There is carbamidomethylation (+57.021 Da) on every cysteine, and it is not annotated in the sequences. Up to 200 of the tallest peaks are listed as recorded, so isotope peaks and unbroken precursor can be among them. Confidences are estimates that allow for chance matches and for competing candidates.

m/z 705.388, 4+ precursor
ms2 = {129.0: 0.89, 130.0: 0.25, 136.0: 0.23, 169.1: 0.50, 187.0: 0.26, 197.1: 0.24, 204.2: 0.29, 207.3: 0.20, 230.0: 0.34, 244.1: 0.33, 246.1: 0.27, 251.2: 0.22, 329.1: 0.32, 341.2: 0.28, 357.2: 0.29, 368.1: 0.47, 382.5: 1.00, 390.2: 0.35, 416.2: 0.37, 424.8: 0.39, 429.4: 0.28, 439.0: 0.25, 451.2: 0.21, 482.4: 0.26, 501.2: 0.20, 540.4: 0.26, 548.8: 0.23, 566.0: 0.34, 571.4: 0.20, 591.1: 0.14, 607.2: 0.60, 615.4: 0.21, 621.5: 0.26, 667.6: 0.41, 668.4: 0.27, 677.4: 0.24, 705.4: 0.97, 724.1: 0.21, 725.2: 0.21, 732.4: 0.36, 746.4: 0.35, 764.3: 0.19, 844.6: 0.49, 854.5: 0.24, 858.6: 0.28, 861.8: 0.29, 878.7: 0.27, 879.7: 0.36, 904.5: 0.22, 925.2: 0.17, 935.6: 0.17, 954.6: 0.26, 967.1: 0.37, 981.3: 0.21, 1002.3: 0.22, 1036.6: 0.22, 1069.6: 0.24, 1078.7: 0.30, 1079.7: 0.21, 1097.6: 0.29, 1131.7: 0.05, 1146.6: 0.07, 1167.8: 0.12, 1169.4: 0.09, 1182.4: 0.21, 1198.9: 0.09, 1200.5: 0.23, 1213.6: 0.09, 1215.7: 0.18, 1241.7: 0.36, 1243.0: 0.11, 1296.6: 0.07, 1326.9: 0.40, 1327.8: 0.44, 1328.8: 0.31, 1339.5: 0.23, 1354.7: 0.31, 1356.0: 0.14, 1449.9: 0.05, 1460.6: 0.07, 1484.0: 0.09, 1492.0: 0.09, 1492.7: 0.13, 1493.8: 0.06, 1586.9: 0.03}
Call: [Delta:H(2)C(2)]-LKRPIELSDYIHPVCLPDKQTAAK (prob. 70%)
Fragment matches:
| m/z | ion |
|---|---|
| 129.0 | y1-H2O |
| 136.0 | immonium Y |
| 251.2 | b2-NH3 |
| 382.5 | b6^2 |
| 390.2 | y4 |
| 439.0 | b7^2 |
| 482.4 | b8^2 |
| 501.2 | y5-NH3 |
| 621.5 | b10^2 |
| 724.1 | y13-H2O^2 |
| 746.4 | b12^2 |
| 844.6 | b14^2 |
| 858.6 | y8 |
| 935.6 | a8 |
| 954.6 | y9-NH3 |
| 981.3 | b16^2 |
| 1078.7 | b9 |
| 1079.7 | b9 isotope |
| 1131.7 | y10 |
| 1213.6 | y11-NH3 or a10 |
| 1215.7 | b20^2 |
| 1241.7 | b10 |
| 1327.8 | y12 |
| 1328.8 | y12 isotope |
| 1354.7 | b11 |
| 1492.0 | b12 |

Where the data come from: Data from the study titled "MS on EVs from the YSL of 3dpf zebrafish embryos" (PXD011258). Sample source (organism): Danio rerio. Digested with trypsin. MS instrument: LTQ Orbitrap | fragmentation: HCD. Fragment tolerance: 0.5 m/z.